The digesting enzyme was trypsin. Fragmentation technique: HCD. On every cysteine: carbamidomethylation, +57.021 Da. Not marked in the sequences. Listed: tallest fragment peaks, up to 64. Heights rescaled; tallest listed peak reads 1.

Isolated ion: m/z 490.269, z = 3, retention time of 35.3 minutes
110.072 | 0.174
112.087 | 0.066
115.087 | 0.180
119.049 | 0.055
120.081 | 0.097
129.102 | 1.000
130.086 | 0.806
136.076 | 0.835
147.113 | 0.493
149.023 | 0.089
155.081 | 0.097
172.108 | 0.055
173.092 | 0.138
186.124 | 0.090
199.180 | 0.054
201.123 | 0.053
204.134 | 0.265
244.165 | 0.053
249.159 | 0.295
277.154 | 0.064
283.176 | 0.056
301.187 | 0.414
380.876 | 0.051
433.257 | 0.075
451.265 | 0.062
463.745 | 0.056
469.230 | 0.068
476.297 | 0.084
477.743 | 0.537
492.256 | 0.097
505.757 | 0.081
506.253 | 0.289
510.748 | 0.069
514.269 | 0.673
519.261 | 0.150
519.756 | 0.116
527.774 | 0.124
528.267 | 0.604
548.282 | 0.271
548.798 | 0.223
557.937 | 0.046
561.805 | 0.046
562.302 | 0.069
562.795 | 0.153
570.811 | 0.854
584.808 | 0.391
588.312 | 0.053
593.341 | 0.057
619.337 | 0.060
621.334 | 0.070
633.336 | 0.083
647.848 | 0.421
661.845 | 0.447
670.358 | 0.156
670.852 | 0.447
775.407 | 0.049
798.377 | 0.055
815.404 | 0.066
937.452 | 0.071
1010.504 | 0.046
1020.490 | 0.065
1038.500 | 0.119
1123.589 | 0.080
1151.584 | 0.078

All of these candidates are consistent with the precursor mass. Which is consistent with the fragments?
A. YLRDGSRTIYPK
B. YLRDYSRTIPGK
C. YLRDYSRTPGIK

YLRDYSRTIPGK, choice B.

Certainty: 99%
Ions assigned: 129.102 y1-18; 136.076 immonium Y; 130.086 y1-17; 528.267 b8^2+; 477.743 b7^2+; 147.113 y1; 661.845 b11^2+; 301.187 y3; 584.808 b9^2+; 249.159 a2; 548.282 b4; 204.134 y2; 519.261 b8-18^2+; 1038.500 b8-17; 519.756 b8-17^2+; 155.081 internal PG; 186.124 y2-18; 633.336 b10^2+; 1151.584 b9-17; 433.257 b3; 937.452 b7-17; 469.230 b7-17^2+; 112.087 immonium R-17; 277.154 b2; 283.176 y3-18; 798.377 b6; 588.312 y10-17^2+